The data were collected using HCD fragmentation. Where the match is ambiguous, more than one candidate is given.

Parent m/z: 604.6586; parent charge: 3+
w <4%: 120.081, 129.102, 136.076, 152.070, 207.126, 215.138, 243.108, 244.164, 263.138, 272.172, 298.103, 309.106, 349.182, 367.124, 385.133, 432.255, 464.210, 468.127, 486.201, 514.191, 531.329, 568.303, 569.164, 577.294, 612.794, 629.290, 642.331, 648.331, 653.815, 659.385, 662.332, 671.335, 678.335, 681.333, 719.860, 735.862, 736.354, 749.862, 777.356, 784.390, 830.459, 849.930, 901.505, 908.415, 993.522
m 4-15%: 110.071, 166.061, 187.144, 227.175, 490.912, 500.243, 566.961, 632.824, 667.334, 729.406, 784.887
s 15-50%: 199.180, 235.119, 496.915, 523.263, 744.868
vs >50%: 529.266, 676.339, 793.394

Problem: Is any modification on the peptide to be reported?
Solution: Modifications to report: none.

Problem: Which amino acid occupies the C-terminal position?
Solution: Residue: phenylalanine (F).

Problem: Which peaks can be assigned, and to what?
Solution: 110.071 [imm(H)], 120.081 [imm(F)], 136.076 [imm(Y)], 199.180 [a2], 227.175 [b2], 235.119 [int. PH], 263.138 [y2], 496.915 [y12³⁺], 529.266 [y13³⁺], 566.961 [y14³⁺], 568.303 [y9²⁺], 632.824 [y10²⁺], 667.334 [y11-H2O²⁺], 676.339 [y11²⁺], 729.406 [y6], 735.862 [y12-H2O²⁺], 736.354 [y12-NH3²⁺], 744.868 [y12²⁺], 784.390 [y13-H2O²⁺], 784.887 [y13-NH3²⁺], 793.394 [y13²⁺], 849.930 [y14²⁺]

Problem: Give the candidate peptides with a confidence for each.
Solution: LLPHSEYSRPNRVPF
Probability: 0.99